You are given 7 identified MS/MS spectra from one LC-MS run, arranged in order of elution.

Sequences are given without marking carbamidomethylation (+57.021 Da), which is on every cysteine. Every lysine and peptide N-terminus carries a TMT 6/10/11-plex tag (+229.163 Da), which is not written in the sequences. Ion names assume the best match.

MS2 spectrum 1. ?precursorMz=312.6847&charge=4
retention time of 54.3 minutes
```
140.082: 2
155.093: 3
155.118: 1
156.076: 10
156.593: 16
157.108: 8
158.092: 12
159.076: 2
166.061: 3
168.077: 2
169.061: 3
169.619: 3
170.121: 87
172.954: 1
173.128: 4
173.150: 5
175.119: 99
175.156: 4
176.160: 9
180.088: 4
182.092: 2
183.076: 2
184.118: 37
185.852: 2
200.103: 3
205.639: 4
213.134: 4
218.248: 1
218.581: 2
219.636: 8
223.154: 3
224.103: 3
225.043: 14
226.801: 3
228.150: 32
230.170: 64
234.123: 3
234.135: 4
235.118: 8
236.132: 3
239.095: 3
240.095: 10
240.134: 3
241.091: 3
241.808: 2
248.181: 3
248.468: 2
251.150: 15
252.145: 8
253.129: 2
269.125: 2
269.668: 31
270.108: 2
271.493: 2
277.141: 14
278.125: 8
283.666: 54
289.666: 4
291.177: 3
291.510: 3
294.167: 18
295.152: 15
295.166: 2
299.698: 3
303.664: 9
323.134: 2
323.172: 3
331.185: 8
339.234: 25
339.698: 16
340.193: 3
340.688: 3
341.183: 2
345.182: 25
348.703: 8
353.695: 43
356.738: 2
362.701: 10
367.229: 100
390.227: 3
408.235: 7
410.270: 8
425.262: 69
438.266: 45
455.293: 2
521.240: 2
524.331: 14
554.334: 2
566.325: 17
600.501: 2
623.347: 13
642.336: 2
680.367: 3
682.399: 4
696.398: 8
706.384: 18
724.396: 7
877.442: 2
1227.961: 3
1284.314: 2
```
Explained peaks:
175.119,y1
156.593,y2²⁺
425.262,y3
213.134,y3²⁺
524.331,y4
682.399,y6
367.229,b1
184.118,b1²⁺
438.266,b2
219.636,b2²⁺
566.325,b3
283.666,b3²⁺
623.347,b4
724.396,b5
362.701,b5²⁺
157.108,y1-H2O
158.092,y1-NH3
294.167,y2-H2O
295.152,y2-NH3
408.235,y3-NH3
303.664,b4-NH3²⁺
706.384,b5-H2O
353.695,b5-H2O²⁺
339.234,a1
410.270,a2
696.398,a5
159.076,int GT
200.103,int AQ
223.154,int LH-CO
251.150,int LH
230.170,intact tag
Sequence: HAQGTVLHR (0.99)
Molecular formula: C51[13C]4H91N18[15N]O14; Protein: Coronin-7 (CORO7, P57737); Order not fixed by the main ion series: none

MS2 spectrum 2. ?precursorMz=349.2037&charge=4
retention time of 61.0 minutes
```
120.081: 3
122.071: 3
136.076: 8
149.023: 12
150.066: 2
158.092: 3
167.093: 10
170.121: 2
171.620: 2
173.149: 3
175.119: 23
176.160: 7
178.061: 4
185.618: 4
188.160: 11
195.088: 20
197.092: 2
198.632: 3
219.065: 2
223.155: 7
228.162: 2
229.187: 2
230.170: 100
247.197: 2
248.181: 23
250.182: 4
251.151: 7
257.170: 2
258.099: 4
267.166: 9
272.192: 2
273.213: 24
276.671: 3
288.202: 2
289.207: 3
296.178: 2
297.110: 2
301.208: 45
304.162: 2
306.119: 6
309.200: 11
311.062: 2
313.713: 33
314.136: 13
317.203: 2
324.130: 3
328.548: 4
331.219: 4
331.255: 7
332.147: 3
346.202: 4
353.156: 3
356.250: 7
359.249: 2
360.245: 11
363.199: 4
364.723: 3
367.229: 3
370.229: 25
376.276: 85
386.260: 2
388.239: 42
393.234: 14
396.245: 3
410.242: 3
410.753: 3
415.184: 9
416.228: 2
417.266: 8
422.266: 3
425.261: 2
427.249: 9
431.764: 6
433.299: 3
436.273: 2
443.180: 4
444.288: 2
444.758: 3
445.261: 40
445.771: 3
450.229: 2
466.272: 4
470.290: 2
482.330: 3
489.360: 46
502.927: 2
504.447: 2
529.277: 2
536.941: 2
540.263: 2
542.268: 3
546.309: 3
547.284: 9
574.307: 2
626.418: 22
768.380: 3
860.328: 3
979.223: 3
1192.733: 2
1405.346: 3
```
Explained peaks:
376.276,y1
489.360,y2
626.418,y3
313.713,y3²⁺
410.753,y5²⁺
301.208,b1
388.239,b2
445.261,b3
574.307,b4
768.380,b6
359.249,y1-NH3
466.272,y6-H2O²⁺
370.229,b2-H2O
427.249,b3-H2O
273.213,a1
360.245,a2
417.266,a3
546.309,a4
167.093,int GH-CO
195.088,int GH
223.155,int HL-CO
251.151,int HL
306.119,int EGH-H2O
324.130,int EGH
332.147,int GHH
230.170,intact tag
Sequence: ASGEGHHLK (0.99)
Molecular formula: C55[13C]8H102N16[15N]2O17; Protein: Protein phosphatase 1 regulatory subunit 1B (PPP1R1B, Q9UD71); Order not fixed by the main ion series: G5-H6

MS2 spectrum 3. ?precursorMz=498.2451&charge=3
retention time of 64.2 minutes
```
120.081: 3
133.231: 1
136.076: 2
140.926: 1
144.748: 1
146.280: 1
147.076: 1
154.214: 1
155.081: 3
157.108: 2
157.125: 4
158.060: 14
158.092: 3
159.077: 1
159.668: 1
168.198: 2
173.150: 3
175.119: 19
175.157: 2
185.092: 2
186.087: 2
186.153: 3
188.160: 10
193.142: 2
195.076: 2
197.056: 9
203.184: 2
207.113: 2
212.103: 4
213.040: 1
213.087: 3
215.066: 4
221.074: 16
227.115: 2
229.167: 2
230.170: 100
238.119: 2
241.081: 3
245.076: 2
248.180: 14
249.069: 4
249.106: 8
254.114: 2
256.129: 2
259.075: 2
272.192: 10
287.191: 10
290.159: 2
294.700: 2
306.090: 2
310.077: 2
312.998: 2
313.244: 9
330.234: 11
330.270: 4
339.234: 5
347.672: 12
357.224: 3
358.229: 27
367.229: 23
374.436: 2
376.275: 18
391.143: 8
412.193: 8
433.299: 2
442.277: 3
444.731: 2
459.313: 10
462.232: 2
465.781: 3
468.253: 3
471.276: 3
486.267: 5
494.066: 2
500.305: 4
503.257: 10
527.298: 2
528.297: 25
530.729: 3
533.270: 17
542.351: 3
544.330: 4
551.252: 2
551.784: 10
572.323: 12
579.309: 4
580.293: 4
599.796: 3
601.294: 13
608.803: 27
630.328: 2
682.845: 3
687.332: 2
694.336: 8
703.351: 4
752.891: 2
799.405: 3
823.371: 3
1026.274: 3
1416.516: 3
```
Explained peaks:
376.275,y1
367.229,b1
579.309,b3
290.159,b3²⁺
694.336,b4
347.672,b4²⁺
823.371,b5
412.193,b5²⁺
459.313,y2-CH4SO
339.234,a1
230.170,intact tag
Sequence: HPDDEM[Oxidation]M[Oxidation]K (0.90)
Molecular formula: C56[13C]8H103N13[15N]2O21S2; Protein: Cartilage-associated protein (CRTAP, O75718); Order not fixed by the main ion series: P2-D3

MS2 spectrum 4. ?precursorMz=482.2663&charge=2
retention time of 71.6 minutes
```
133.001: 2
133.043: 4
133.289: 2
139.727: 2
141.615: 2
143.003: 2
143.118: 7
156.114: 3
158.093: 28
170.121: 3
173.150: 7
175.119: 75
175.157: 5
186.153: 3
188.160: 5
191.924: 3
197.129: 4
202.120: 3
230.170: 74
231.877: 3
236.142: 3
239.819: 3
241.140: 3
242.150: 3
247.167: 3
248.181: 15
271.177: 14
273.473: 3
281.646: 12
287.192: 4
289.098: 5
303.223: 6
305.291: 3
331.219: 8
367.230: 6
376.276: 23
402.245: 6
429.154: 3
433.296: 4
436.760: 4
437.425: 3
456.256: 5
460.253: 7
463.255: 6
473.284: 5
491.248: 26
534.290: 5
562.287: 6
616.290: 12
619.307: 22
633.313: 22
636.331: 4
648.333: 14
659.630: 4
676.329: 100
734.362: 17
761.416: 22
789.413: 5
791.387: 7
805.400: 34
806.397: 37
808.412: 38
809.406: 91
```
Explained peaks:
175.119,y1
402.245,y4
473.284,y5
633.313,y6
331.219,b1
491.248,b2
562.287,b3
619.307,b4
676.329,b5
789.413,b6
158.093,y1-NH3
271.177,y2-NH3
456.256,y5-NH3
616.290,y6-NH3
303.223,a1
463.255,a2
534.290,a3
648.333,a5
761.416,a6
289.098,int CAG
133.043,C(cam) immonium
230.170,intact tag
Sequence: TCAGGIR (0.90); alternatively TCAGGLR (0.10)
Leucine and isoleucine cannot be told apart here.
Molecular formula: C36[13C]4H71N12[15N]O12S; Order not fixed by the main ion series: none

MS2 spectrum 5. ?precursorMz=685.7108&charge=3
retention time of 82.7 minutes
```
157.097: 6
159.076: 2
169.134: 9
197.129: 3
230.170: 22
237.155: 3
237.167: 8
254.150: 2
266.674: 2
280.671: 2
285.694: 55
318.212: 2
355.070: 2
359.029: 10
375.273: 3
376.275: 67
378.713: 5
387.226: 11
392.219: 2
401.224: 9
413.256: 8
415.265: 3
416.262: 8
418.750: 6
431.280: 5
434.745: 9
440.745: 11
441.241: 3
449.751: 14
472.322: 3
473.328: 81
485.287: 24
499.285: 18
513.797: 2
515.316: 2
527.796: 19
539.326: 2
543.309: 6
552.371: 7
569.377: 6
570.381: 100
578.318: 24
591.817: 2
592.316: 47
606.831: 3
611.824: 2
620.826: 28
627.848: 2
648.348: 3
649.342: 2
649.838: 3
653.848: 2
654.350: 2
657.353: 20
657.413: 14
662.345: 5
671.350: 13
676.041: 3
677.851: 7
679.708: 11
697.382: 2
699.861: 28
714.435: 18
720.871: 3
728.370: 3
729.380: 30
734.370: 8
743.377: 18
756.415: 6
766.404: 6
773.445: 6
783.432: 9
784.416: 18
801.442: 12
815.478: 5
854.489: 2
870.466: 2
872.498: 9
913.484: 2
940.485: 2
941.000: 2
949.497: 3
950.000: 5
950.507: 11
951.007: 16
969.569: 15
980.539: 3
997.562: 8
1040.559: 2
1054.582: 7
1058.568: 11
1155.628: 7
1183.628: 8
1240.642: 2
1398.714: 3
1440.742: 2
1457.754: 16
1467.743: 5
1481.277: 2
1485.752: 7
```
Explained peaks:
376.275,y1
473.328,y2
237.167,y2²⁺
570.381,y3
285.694,y3²⁺
657.413,y4
714.435,y5
815.478,y6
872.498,y7
1058.568,y9
627.848,y11²⁺
237.155,b2²⁺
280.671,b3²⁺
801.442,b6
401.224,b6²⁺
449.751,b7²⁺
997.562,b8
499.285,b8²⁺
1054.582,b9
527.796,b9²⁺
1183.628,b10
592.316,b10²⁺
1240.642,b11
620.826,b11²⁺
671.350,b12²⁺
1398.714,b13
699.861,b13²⁺
1485.752,b14
743.377,b14²⁺
552.371,y3-H2O
854.489,y7-H2O
1040.559,y9-H2O
543.309,b3-NH3
697.382,b5-NH3
783.432,b6-H2O
784.416,b6-NH3
392.219,b6-H2O²⁺
440.745,b7-H2O²⁺
441.241,b7-NH3²⁺
980.539,b8-NH3
611.824,b11-H2O²⁺
662.345,b12-H2O²⁺
1467.743,b14-H2O
734.370,b14-H2O²⁺
773.445,a6
969.569,a8
1155.628,a10
1457.754,a14
679.708,p-H2O³⁺
157.097,int VG
159.076,int GT
169.134,int PV-CO
197.129,int PV
254.150,int PVG
230.170,intact tag
Sequence: SRSPGSPVGEGTGSPPK (0.99)
Molecular formula: C82[13C]8H149N23[15N]2O29; Protein: Alpha-adducin (ADD1, P35611); Order not fixed by the main ion series: S1-R2, P4-S6

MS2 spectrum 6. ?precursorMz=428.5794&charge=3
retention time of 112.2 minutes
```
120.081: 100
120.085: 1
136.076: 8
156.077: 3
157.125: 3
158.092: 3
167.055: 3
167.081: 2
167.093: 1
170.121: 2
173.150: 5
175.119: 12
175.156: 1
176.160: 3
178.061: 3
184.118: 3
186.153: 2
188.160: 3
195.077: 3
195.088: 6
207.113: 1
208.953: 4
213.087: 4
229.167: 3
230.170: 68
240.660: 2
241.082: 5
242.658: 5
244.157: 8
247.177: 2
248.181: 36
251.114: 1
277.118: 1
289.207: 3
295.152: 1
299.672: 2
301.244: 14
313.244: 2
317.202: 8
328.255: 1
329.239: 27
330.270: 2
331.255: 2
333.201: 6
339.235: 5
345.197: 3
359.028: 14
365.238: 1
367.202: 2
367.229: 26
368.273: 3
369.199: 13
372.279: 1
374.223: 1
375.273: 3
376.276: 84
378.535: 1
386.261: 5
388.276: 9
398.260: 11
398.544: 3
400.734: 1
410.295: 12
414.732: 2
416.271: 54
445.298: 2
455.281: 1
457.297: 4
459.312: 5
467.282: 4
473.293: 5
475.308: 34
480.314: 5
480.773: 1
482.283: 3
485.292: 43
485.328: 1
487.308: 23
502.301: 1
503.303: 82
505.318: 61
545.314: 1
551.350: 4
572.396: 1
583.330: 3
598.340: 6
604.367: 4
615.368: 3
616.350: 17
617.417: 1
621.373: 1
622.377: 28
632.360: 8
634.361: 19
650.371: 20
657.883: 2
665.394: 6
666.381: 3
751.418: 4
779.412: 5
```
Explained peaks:
376.276,y1
505.318,y2
634.361,y3
329.239,b1
416.271,b2
503.303,b3
650.371,b4
779.412,b5
487.308,y2-H2O
244.157,y2-H2O²⁺
616.350,y3-H2O
398.260,b2-H2O
485.292,b3-H2O
632.360,b4-H2O
301.244,a1
388.276,a2
475.308,a3
622.377,a4
751.418,a5
277.118,int FE
120.081,F immonium
230.170,intact tag
Sequence: VSSFEEK (0.95)
Molecular formula: C52[13C]8H96N10[15N]2O18; Protein: Malate dehydrogenase, mitochondrial (MDH2, P40926); Order not fixed by the main ion series: none

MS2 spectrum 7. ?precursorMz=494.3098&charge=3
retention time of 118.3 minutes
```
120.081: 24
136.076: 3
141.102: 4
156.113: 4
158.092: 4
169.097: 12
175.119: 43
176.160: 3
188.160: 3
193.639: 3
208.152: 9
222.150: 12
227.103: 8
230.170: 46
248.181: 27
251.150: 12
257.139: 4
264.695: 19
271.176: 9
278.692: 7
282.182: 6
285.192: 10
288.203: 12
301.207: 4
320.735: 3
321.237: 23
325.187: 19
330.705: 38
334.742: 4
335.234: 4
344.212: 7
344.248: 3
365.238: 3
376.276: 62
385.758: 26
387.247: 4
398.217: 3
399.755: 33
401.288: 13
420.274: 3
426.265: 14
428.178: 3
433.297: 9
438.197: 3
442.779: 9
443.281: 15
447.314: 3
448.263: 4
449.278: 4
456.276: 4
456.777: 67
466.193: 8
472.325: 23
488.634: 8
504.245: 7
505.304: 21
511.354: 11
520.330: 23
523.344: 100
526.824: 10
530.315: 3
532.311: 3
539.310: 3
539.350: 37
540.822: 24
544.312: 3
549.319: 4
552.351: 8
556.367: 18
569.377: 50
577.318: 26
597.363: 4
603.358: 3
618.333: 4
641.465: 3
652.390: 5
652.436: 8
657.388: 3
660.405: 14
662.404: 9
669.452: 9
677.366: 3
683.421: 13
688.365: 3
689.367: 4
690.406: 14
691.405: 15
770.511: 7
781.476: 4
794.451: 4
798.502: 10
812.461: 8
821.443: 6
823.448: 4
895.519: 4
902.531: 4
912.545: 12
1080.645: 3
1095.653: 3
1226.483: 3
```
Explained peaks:
175.119,y1
288.203,y2
401.288,y3
472.325,y4
569.377,y5
285.192,y5²⁺
683.421,y6
812.461,y7
1095.653,y10
193.639,b1²⁺
222.150,b2²⁺
278.692,b3²⁺
335.234,b4²⁺
798.502,b5
399.755,b5²⁺
912.545,b6
456.777,b6²⁺
505.304,b7²⁺
1080.645,b8
540.822,b8²⁺
597.363,b9²⁺
158.092,y1-NH3
271.176,y2-NH3
552.351,y5-NH3
794.451,y7-H2O
398.217,y7-NH3²⁺
426.265,b2-NH3
539.350,b3-NH3
652.436,b4-NH3
781.476,b5-NH3
895.519,b6-NH3
448.263,b6-NH3²⁺
532.311,b8-NH3²⁺
770.511,a5
488.634,p-NH3³⁺
141.102,int PA-CO
169.097,int PA
282.182,int PAL
230.170,intact tag
Sequence: RGLIENPALLR (0.99)
Molecular formula: C63[13C]4H118N19[15N]O17; Protein: NADH dehydrogenase [ubiquinone] 1 beta subcomplex subunit 4 (NDUFB4, O95168); Order not fixed by the main ion series: none

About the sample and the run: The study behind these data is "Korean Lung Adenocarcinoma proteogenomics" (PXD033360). The sample was obtained from Homo sapiens. Recorded for this sample: material: lung tissue; clinical group: never-smoker lung adenocarcinoma without EGFR or ALK alteration; extract: tryptic peptides, high-pH reversed-phase fraction, global proteome; fraction: 10. The enzyme used for digestion was trypsin. The instrument in this experiment was Q Exactive; ions were fragmented by HCD.